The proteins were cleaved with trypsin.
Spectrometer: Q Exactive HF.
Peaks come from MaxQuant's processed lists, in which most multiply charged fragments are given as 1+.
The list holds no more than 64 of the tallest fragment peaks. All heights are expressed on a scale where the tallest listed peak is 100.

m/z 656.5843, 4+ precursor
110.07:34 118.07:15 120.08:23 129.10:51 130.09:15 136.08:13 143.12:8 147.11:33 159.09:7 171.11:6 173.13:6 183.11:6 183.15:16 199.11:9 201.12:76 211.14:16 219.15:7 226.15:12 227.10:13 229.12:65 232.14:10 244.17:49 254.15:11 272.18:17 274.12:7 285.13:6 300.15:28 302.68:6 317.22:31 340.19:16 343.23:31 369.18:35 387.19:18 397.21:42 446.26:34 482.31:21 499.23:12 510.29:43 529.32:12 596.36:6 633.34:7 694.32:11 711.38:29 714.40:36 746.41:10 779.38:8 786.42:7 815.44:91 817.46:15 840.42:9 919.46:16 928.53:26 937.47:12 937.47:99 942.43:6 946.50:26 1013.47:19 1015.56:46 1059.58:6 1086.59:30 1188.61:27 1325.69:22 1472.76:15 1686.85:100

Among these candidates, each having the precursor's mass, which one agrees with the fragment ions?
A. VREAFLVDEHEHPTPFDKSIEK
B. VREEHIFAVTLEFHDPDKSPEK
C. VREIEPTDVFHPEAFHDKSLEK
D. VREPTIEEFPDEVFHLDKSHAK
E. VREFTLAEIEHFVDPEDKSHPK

It's E: VREFTLAEIEHFVDPEDKSHPK. Match counts for b and y ions: 1 for A, 2 for B, 1 for C, 1 for D and 16 for E.

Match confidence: 99%
Peak identities: 110.07 -> immonium H; 120.08 -> b2-NH3++; 129.10 -> y1-H2O+; 130.09 -> y1-NH3+; 147.11 -> y1+; 226.15 -> y2-H2O+; 244.17 -> y2+; 499.23 -> int HFVD; 596.36 -> y5+; 633.34 -> b5+; 711.38 -> y6+; 746.41 -> b6+; 786.42 -> b13++; 817.46 -> b7+; 840.42 -> y7+; 919.46 -> y8-H2O+; 937.47 -> y8+; 946.50 -> b8+; 1059.58 -> b9+; 1188.61 -> b10+; 1325.69 -> b11+; 1472.76 -> b12+; 1686.85 -> b14+